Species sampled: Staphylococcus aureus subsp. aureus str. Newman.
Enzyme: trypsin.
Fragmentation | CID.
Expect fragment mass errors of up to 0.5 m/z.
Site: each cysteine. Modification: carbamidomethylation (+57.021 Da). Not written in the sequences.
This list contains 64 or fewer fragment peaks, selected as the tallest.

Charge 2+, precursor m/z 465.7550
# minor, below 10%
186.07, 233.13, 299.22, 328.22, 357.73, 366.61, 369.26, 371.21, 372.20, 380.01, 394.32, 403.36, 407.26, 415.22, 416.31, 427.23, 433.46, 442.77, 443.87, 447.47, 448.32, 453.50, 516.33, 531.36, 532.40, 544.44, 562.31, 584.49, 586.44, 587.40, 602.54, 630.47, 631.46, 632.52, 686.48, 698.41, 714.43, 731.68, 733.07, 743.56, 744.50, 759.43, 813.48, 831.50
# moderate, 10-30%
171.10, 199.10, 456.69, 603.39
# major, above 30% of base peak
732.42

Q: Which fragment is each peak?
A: 369.26 (y3 +K[+8.0142]DV); 516.33 (y4 +F); 603.39 (y5 +S); 732.42 (y6 +E); 831.50 (y7 +V); 416.31 (y7++); 199.10 (b2 +VV); 328.22 (b3 +E); 415.22 (b4 +S); 562.31 (b5 +F); 698.41 (b6 +K[+8.0142]); 714.43 (y6-H2O); 171.10 (a2); 456.69 (prec-H2O++)

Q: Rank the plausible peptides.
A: VVESFK[+8.0142]DV
Reliability: secure, 99%

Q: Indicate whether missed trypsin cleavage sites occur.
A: No, none.